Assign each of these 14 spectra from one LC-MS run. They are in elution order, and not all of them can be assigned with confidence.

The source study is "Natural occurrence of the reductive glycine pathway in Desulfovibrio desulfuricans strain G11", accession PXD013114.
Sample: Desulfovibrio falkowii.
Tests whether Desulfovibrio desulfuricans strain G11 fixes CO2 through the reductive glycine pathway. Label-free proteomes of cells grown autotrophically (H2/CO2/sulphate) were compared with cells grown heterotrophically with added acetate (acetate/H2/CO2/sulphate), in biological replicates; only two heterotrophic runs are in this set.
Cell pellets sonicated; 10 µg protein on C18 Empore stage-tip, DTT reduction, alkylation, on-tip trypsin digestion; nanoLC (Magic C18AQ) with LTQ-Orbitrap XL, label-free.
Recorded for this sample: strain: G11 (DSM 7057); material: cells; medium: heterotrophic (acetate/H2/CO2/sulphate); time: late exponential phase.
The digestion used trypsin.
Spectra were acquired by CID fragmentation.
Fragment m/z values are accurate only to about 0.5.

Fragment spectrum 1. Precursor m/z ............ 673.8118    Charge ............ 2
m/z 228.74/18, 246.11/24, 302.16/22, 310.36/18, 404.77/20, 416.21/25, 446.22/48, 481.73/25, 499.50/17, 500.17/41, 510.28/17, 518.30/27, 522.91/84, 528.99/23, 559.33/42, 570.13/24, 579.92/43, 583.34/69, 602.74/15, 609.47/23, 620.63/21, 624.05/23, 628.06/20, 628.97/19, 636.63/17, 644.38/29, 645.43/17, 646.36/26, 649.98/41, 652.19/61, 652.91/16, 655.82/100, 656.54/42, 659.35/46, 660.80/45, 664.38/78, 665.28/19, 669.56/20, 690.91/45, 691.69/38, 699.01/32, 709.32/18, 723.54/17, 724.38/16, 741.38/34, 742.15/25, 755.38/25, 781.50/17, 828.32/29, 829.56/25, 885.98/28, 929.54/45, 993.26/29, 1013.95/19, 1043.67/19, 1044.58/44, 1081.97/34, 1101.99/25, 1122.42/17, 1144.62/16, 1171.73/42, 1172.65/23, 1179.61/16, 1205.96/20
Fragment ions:
y10²⁺ 522.91
precursor-H2O²⁺ 664.38
y5 583.34
y9 929.54
y10 1044.58
y7 741.38
y8 828.32
b5 518.30
y2 246.11
b3 302.16
Best match: GMLDTSASEHAAR isolated at M+1, firm
Explained intensity: 23%

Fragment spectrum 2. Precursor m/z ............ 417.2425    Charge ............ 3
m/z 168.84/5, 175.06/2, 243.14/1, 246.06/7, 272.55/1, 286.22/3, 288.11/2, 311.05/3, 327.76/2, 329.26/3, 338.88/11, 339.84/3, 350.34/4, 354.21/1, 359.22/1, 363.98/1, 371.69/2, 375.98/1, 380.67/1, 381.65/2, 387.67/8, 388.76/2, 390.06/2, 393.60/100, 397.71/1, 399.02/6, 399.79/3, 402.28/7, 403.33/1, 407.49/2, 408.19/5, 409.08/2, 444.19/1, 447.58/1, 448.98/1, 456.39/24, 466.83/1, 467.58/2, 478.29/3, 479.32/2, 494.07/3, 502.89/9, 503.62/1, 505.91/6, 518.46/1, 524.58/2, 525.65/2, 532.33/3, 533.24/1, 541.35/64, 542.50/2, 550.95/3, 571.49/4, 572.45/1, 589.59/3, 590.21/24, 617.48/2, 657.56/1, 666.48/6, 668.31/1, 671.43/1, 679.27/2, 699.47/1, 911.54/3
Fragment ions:
y11³⁺ 393.60
y10²⁺ 541.35
y8²⁺ 456.39
y11²⁺ 590.21
b4 338.88
b10²⁺ 502.89
y2 246.06
y9²⁺ 505.91
b2 168.84
y6²⁺ 350.34
y8 911.54
b7 679.27
y7²⁺ 407.49
Best match: APAVPDKPVEVK, firm
Explained intensity: 69%
Termini: one end was not made by the enzyme

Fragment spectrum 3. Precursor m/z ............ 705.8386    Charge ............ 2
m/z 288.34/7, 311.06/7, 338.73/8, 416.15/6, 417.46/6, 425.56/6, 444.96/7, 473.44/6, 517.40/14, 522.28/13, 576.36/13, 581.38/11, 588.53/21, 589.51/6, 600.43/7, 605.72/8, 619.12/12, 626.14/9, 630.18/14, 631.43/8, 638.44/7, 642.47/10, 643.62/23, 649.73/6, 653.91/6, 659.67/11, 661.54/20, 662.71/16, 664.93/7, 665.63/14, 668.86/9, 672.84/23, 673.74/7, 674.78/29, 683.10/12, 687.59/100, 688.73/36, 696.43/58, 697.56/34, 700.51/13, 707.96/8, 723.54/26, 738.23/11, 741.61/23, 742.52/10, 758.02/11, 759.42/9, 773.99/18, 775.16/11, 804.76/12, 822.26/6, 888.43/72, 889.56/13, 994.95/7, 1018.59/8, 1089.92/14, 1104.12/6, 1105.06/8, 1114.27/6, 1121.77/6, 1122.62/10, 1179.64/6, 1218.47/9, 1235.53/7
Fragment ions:
y8 888.43
precursor-H2O²⁺ 696.43
y5 or y11²⁺ 588.53
y4 517.40
y8 isotope 889.56
b5 522.28
b11 1122.62
b12-NH3 1218.47
b12 1235.53
y8²⁺ 444.96
y2 288.34
y3 416.15
b8 822.26
Best match: FSSAENADATQLR isolated at M+1, firm
Explained intensity: 26%

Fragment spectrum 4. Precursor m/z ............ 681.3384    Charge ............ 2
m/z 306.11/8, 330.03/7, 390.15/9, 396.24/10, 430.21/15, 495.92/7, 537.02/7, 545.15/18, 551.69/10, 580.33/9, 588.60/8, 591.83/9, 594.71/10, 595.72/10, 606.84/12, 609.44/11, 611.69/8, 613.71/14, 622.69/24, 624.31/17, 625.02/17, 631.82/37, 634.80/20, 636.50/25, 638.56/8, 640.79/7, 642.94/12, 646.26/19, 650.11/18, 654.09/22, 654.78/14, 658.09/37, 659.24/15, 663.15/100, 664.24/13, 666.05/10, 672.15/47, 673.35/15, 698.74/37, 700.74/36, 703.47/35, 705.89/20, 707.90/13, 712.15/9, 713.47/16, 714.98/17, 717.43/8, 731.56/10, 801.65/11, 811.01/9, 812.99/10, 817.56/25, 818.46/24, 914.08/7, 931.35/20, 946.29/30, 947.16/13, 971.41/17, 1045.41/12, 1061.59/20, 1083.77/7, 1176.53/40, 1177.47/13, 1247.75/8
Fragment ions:
precursor-H2O²⁺ 672.15
y11 1176.53
b6 658.09
y7 703.47
y9 946.29
y8 817.56
b9 931.35
y10 1061.59
y5 545.15
y12²⁺ 624.31
b6 isotope 659.24
y4 430.21
y9 isotope 947.16
y11 isotope 1177.47
y12 1247.75
b9-NH3 914.08
Best match: LADDENASDLGLK isolated at M+1, firm
Explained intensity: 32%

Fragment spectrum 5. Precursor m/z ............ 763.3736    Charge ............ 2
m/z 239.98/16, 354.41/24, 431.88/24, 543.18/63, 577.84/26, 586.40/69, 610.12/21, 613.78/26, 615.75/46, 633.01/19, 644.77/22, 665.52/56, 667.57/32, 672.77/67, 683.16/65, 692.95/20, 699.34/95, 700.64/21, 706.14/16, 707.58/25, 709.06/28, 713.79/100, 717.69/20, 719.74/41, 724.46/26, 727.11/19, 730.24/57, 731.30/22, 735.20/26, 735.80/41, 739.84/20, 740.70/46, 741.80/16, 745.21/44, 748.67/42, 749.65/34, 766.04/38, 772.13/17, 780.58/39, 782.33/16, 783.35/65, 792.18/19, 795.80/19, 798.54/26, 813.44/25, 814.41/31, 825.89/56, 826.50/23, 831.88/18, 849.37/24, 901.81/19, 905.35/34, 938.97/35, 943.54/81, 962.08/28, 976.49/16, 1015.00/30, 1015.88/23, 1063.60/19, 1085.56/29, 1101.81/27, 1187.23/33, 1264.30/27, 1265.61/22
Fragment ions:
y6 699.34
y8 943.54
y5 586.40
y7 814.41
y11²⁺ 633.01
Best match: MEYSAEDISPVRK isolated at M+1, firm
Explained intensity: 14%

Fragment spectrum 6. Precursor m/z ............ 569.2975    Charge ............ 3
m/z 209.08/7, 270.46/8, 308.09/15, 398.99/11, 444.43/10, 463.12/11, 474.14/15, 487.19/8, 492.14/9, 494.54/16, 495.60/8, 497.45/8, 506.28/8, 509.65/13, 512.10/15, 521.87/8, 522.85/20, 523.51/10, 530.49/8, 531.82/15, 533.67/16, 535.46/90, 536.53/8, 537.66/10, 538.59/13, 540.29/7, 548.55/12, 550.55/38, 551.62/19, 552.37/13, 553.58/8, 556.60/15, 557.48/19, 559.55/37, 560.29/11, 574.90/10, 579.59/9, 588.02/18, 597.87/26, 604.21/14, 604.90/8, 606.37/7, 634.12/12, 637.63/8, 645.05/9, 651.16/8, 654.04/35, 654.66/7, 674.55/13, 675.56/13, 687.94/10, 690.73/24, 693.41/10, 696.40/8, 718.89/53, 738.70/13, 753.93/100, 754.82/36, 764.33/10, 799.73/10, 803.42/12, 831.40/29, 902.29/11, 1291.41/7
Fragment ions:
y13²⁺ 753.93
y14³⁺ 535.46
b10-H2O²⁺ 550.55
b10²⁺ 559.55
y11²⁺ 654.04
b5 512.10
b7 803.42
b4 or y10³⁺ 398.99
y8 902.29
y11-H2O²⁺ 645.05
Best match: TPAEIYKEGQEIQAK isolated at M+1, fair; else TPAEIYKEGQ[Deamidated]EIQAK, speculative

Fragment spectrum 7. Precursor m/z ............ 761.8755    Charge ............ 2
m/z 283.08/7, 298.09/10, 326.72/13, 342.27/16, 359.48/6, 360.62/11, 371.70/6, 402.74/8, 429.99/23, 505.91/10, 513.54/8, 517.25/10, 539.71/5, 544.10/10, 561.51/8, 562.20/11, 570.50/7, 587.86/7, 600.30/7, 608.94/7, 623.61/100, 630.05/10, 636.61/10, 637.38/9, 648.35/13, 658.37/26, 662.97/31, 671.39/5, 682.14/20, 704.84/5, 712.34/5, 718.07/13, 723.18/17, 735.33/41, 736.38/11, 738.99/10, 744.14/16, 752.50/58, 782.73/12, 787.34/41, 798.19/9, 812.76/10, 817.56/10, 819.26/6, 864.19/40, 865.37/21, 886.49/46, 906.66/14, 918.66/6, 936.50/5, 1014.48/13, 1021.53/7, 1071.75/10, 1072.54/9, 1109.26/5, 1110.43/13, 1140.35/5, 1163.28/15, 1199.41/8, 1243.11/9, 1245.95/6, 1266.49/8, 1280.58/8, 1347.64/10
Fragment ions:
y11²⁺ 623.61
precursor-H2O²⁺ 752.50
y8 886.49
y7 787.34
b6 735.33
b7 864.19
y6 658.37
b7 isotope 865.37
y3-NH3 342.27
b10 1163.28
y9 1014.48
b6 isotope 736.38
y10 1071.75
b12 1347.64
y5 561.51
y12²⁺ 704.84
Best match: LYC[Propionamide]GQVEPSDALR isolated at M+1, firm
Explained intensity: 49%

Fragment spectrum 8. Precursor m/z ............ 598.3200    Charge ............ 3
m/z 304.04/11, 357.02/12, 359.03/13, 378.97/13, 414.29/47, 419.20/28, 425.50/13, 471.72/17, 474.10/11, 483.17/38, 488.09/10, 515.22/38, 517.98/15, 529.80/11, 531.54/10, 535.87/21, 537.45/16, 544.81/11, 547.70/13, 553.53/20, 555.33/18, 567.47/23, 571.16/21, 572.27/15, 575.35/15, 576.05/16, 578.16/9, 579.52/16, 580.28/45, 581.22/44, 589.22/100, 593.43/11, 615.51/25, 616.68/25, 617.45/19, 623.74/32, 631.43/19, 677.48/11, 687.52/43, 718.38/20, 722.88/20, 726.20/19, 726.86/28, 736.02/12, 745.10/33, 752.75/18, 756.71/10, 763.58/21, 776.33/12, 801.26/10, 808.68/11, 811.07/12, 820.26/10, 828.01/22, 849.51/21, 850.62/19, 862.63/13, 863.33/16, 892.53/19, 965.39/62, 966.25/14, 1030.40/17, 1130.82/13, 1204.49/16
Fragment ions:
b10 965.39
y7²⁺ 414.29
b14²⁺ 687.52
b10²⁺ 483.17
y9²⁺ 515.22
b15²⁺ 745.10
y3 419.20
b8 763.58
y5 631.43
y8²⁺ 471.72
b6-H2O 575.35
b10 isotope 966.25
b6 593.43
y2 304.04
Best match: VLHGGEAVSDPVLVDER isolated at M+1, firm
Explained intensity: 30%

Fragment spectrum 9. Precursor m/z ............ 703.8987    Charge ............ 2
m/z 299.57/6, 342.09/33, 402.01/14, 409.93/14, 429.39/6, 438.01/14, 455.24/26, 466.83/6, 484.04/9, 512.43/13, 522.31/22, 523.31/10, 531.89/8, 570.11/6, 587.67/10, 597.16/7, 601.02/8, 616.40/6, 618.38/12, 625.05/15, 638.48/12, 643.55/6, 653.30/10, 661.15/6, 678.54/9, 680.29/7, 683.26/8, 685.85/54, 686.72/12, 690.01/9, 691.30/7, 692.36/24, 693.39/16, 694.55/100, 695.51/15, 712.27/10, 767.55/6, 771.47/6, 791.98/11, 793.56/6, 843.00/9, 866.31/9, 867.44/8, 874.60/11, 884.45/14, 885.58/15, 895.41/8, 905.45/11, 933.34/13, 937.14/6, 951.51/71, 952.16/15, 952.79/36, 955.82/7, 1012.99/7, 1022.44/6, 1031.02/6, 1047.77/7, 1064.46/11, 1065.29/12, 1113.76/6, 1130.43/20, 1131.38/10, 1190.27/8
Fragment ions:
precursor-H2O²⁺ 694.55
y9 951.51
b4 342.09
b5 455.24
y6 692.36
y4 522.31
b10 884.45
y5-NH3 618.38
y10 1064.46
y4 isotope 523.31
b9 771.47
y7 793.56
Best match: VGGQIGTTGIFVTR isolated at M+1, firm
Explained intensity: 37%

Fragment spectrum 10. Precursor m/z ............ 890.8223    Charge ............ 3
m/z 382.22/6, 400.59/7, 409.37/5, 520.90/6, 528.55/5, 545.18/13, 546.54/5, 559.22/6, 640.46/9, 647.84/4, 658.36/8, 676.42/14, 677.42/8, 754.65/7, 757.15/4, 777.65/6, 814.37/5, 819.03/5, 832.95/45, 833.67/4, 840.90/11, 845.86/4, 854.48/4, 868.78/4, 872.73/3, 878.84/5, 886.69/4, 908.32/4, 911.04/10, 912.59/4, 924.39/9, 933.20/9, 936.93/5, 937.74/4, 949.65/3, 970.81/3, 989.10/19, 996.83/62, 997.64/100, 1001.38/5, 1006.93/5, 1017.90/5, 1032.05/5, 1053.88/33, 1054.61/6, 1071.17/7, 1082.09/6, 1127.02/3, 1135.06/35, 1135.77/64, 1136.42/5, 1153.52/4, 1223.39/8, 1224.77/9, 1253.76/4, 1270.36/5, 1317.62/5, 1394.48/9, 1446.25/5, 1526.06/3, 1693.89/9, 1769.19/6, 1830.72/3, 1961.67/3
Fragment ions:
y20²⁺ 997.64
y22²⁺ 1135.77
y21²⁺ 1053.88
b7 676.42
b6-H2O 545.18
y17²⁺ 840.90
y13 1224.77
b7-H2O 658.36
b7 isotope 677.42
b5-H2O 382.22
y11²⁺ 520.90
y24³⁺ 814.37
y6 528.55
b13 1317.62
y10 912.59
b18²⁺ 908.32
Best match: TAGGLYIPDTAKEKPSKGQ[Deamidated]VVAVGPGK isolated at M+1, tentative; else TAGGLYIPDTAKEKPSKGQVVAVGPGK isolated at M+2, tentative

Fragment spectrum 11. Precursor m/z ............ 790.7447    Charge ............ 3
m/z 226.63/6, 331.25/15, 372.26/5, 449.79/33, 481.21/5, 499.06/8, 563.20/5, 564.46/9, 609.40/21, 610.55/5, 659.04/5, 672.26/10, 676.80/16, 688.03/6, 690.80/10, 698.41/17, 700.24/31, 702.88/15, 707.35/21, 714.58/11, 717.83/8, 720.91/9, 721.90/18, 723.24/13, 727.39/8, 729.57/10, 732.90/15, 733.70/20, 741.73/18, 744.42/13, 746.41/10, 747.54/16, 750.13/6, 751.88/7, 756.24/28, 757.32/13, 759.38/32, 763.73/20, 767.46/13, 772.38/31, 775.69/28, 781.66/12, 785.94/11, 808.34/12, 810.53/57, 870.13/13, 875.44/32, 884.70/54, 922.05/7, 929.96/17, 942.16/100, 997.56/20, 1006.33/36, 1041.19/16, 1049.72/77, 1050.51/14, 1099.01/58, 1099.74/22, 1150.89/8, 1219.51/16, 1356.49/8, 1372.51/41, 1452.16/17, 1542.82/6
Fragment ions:
y18²⁺ 942.16
y20²⁺ 1049.72
y21²⁺ 1099.01
y17²⁺ 884.70
y13 1372.51
y19²⁺ 1006.33
b16²⁺ 772.38
y20³⁺ 700.24
b12²⁺ 609.40
b16-H2O²⁺ 763.73
b10 997.56
a4 331.25
y9²⁺ 499.06
Best match: TAVSQDPNAIGYVGIGHLDNSIK isolated at M+1, good
Explained intensity: 41%

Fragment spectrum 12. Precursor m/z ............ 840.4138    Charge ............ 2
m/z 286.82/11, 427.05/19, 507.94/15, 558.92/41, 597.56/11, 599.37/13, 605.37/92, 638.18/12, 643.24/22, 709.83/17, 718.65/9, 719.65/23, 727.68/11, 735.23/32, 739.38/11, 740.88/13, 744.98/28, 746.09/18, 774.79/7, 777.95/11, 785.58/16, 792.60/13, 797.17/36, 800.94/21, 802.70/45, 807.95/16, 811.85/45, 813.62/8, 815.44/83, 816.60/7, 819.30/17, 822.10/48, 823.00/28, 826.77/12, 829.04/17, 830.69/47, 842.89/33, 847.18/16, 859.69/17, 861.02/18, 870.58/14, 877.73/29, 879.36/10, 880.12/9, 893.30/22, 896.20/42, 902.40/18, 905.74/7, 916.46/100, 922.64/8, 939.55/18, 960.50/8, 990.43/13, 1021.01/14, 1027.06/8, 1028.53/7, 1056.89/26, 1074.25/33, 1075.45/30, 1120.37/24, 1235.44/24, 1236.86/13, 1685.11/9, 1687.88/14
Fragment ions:
y8 916.46
y5 605.37
y7 815.44
precursor-H2O²⁺ 830.69
b5 558.92
b10 1074.25
y10 1120.37
y11 1235.44
b4-NH3 427.05
b8-NH3 847.18
y4 507.94
y7 isotope 816.60
Best match: ENLSDGFTPLPEGFR isolated at M+1, good; else EN[Deamidated]LSDGFTPLPEGFR, speculative
Explained intensity: 34%

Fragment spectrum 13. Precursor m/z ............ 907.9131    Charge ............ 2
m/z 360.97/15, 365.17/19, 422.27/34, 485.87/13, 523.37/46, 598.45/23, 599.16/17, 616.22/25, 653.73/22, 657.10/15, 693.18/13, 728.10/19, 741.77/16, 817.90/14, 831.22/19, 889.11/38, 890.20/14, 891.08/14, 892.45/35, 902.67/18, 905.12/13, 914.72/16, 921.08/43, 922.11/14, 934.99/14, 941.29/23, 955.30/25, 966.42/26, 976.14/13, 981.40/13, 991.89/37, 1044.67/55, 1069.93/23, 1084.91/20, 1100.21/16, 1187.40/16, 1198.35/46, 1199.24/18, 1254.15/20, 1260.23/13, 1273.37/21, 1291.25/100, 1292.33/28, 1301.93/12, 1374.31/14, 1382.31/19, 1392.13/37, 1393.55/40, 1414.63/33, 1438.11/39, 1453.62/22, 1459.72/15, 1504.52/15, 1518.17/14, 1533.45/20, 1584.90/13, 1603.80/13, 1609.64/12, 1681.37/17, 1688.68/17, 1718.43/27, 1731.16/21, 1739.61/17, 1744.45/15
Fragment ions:
b12 1291.25
y11 1198.35
y5 523.37
y4 422.27
b12 isotope 1292.33
y9 955.30
b6 616.22
y14 1453.62
b12-H2O 1273.37
b7-NH3 728.10
y3 365.17
y11 isotope 1199.24
b6-NH3 599.16
b3 360.97
y15 1584.90
y7 693.18
Best match: DNMAAIENFDGITGSMK isolated at M+1, firm
Explained intensity: 31%

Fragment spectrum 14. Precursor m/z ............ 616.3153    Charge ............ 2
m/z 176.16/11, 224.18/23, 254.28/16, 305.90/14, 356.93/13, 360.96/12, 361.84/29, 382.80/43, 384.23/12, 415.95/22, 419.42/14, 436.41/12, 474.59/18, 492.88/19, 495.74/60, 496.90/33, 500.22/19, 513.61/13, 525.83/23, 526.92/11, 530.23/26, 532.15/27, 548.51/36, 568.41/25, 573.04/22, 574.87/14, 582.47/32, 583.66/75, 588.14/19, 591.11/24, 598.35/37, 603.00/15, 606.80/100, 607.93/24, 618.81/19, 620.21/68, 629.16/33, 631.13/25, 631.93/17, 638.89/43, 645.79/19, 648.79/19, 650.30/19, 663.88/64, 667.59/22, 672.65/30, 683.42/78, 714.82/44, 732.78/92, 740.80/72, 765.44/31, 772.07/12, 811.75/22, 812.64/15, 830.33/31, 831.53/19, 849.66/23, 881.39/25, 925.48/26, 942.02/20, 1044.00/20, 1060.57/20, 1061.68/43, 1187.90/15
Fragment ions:
precursor-H2O²⁺ 606.80
y5 683.42
b5 548.51
y4 582.47
y6 830.33
b8 925.48
b5-H2O 530.23
y6²⁺ 415.95
y8 1060.57
y3 419.42
Best match: GIETFTYLMR isolated at M+1, firm
Explained intensity: 20%